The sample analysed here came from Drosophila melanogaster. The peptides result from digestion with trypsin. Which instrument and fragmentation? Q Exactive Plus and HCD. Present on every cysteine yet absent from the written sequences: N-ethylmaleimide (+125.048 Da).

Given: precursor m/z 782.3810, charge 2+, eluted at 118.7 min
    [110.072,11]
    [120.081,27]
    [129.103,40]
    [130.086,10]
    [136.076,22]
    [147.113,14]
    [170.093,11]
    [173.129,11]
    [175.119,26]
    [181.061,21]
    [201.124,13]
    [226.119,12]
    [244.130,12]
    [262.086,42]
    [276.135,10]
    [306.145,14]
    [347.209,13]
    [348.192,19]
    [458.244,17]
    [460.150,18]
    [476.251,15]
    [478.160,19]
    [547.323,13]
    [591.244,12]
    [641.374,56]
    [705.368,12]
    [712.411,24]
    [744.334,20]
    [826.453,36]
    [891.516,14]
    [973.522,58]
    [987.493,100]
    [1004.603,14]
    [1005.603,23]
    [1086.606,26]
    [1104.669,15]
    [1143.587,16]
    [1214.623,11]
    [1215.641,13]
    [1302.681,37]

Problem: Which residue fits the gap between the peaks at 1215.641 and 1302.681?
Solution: The peaks are 87.040 apart, matching serine (S) with residue mass 87.032.

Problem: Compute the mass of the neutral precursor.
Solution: Applying (m/z − 1.00728) × 2 yields 1562.747 Da.

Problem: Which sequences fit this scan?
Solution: NM[Oxidation]SEIFNAPQQLR
Probability: 99%
Next best: n/a

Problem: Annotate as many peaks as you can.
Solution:
175.12 y1+ +R
641.37 y5+
712.41 y6+ +A
826.45 y7+ +N
973.52 y8+ +F
1086.61 y9+ +I
1215.64 y10+ +E
1302.68 y11+ +S
262.09 b2+ +NM[Oxidation]
478.16 b4+ +SE
591.24 b5+ +I
348.19 y6-NH3++
460.15 b4-H2O+
226.12 internal-PQ
120.08 imm F

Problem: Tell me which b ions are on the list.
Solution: b2, b4 and b5.